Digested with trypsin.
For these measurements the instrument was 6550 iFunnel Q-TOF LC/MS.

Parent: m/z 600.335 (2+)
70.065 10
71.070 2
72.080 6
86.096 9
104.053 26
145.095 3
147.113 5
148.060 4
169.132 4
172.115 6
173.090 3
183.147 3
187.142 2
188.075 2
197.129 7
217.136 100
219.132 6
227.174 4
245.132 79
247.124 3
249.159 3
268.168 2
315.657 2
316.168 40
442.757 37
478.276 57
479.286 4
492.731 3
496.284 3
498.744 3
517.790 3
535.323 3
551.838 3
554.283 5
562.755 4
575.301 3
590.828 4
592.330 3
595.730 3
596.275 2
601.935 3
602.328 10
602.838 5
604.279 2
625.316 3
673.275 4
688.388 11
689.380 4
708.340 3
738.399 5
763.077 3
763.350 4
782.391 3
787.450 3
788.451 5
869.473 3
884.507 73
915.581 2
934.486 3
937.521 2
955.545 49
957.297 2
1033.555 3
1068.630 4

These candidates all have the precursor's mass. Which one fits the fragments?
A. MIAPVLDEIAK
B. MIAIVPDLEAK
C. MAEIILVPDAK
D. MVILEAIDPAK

A, which is MIAPVLDEIAK. Matched b and y ion counts: 11 for A, 9 for B, 2 for C and 2 for D.

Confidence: very high
Peak annotations: 217.136 [a2] | 245.132 [b2] | 884.507 [y8] | 478.276 [y9^2+] | 955.545 [y9] | 316.168 [b3] | 442.757 [y8^2+] | 104.053 [imm(M)] | 688.388 [y6] | 70.065 [imm(P)] | 86.096 [imm(L/I)] | 197.129 [PV internal] | 72.080 [imm(V)] | 147.113 [y1] | 554.283 [PVLDE internal] | 1068.630 [y10] | 169.132 [PV-CO internal] | 575.301 [y5] | 787.450 [y7]